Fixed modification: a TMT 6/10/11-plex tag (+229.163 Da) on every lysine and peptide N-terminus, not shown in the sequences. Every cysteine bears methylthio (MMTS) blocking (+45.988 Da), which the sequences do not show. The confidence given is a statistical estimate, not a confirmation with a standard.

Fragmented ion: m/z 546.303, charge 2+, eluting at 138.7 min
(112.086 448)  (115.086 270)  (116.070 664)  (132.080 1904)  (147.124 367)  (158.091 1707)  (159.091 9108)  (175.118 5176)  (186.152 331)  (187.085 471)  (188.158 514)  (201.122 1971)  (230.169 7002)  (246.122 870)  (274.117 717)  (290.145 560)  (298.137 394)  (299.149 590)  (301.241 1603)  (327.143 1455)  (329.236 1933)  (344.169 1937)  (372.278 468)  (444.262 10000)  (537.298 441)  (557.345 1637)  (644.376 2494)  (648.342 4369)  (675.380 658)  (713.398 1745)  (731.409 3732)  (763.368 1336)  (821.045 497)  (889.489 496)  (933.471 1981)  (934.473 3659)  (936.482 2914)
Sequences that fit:
- VDLSSWR - 99%
Modified residues: only the fixed ones
Theoretical neutral mass: 1090.5974 Da
Order not shown by the fragments: none
Fragment assignments: {"immonium R-NH3": 112.086, "y1-NH3": 158.091, "immonium W": 159.091, "y1": 175.118, "int(LS)": 201.122, "cleaved tag": 230.169, "int(SW-CO)": 246.122, "int(SW)": 274.117, "a1": 301.241, "b1": 329.236, "y2-NH3": 344.169, "b2": 444.262, "p-H2O++": 537.298, "b3": 557.345, "b4": 644.376, "y5": 648.342, "b5-H2O": 713.398, "b5": 731.409, "y6": 763.368}

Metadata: Species listed for the study: Mus musculus and Rattus norvegicus. Cleaved with trypsin. MS used: Q Exactive HF.